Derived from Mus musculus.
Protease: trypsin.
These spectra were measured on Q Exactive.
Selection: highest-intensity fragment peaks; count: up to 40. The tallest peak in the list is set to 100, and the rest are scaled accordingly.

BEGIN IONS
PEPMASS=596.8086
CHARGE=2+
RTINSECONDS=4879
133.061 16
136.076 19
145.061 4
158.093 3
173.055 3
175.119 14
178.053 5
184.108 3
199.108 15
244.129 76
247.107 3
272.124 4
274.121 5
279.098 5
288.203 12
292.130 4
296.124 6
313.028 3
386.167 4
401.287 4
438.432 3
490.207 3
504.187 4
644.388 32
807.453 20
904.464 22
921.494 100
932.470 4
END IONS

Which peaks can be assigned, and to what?
175.119 = y1 +R, 288.203 = y2 +I, 401.287 = y3 +L, 644.388 = y5 +GW, 807.453 = y6 +Y, 921.494 = y7 +N, 173.055 = b1 +[Carbamidomethyl]-D, 272.124 = b2 +V, 386.167 = b3 +N, 158.093 = y1-NH3, 904.464 = y7-NH3, 145.061 = a1, 244.129 = a2, 136.076 = imm Y

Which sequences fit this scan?
* [Carbamidomethyl]-DVNYGWLIR 0.85
* D[Carbamidomethyl]VNYGWLIR 0.05
Too few site-determining ions to place the modification firmly.

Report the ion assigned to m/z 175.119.
The peak at m/z 175.119 is y1: the last residue (R), charge 1+.

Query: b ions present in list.
b1, b2 and b3.